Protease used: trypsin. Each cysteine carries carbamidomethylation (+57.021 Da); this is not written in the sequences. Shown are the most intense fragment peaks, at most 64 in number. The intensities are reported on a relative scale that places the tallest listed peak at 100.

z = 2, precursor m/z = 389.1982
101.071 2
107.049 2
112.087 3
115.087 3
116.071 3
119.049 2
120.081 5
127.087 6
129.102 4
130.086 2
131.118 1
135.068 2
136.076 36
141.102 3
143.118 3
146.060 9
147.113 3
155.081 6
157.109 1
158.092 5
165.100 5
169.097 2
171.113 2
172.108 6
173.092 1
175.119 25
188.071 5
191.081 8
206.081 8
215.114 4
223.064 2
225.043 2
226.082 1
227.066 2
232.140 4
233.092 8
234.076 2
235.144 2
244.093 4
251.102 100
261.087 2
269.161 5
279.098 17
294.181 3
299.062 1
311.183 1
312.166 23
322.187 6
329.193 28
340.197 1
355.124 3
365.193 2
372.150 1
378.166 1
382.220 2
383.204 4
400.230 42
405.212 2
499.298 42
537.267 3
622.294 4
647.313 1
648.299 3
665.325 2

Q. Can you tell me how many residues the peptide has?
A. It has 7 residues.

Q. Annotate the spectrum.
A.
* 175.12 = y1 +R
* 232.14 = y2 +G
* 329.19 = y3 +P
* 400.23 = y4 +A
* 499.30 = y5 +V
* 279.10 = b2 +DY
* 378.17 = b3 +V
* 157.11 = y1-H2O
* 158.09 = y1-NH3
* 215.11 = y2-NH3
* 311.18 = y3-H2O
* 312.17 = y3-NH3
* 382.22 = y4-H2O
* 383.20 = y4-NH3
* 261.09 = b2-H2O
* 251.10 = a2
* 127.09 = int PG-CO
* 141.10 = int AP-CO
* 143.12 = int VA-CO
* 155.08 = int PG
* 169.10 = int AP
* 171.11 = int VA
* 112.09 = R-NH3 immonium
* 136.08 = Y immonium

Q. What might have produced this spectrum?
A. DYVAPGR (99%)